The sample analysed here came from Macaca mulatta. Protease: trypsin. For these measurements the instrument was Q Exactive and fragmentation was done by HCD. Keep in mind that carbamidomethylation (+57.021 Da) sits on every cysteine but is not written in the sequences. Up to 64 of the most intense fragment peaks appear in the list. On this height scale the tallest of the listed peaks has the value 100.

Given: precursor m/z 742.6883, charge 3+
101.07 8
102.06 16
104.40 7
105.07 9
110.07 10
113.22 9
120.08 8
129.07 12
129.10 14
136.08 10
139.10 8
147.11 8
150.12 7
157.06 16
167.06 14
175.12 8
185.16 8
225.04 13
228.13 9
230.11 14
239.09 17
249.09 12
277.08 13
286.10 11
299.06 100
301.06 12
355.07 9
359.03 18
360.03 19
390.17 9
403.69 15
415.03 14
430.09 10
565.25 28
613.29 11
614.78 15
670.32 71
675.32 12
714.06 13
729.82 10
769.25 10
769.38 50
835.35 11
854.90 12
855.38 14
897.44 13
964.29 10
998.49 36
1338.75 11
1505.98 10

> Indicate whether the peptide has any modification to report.
Yep: oxidation on M1.

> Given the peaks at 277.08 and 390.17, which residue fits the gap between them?
A difference of 113.09 is observed; it matches leucine or isoleucine (L/I), residue mass 113.08.

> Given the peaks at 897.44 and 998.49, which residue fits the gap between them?
Subtraction gives 101.05, which matches the residue mass of threonine (T) (101.05).

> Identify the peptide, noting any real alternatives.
{"M[Oxidation]ELERPGGNEVTQVGSTSYR": "very high"}

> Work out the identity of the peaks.
y1 +R 175.12
y5 613.29
y6 +G 670.32
y7 +V 769.38
y8 +Q 897.44
y9 +T 998.49
b2 +M[Oxidation]E 277.08
b3 +L 390.17
b5 +ER 675.32
b10^2 565.25
b11^2 +V 614.78
a2 249.09
Q immonium 101.07
E immonium 102.06
Y immonium 136.08

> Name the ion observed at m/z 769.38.
The peak at m/z 769.38 comes from y7, that is, the last 7 residues (VGSTSYR), charge 1+.

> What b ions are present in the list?
b2, b3, b5, b10 and b11.

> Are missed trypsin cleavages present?
None present.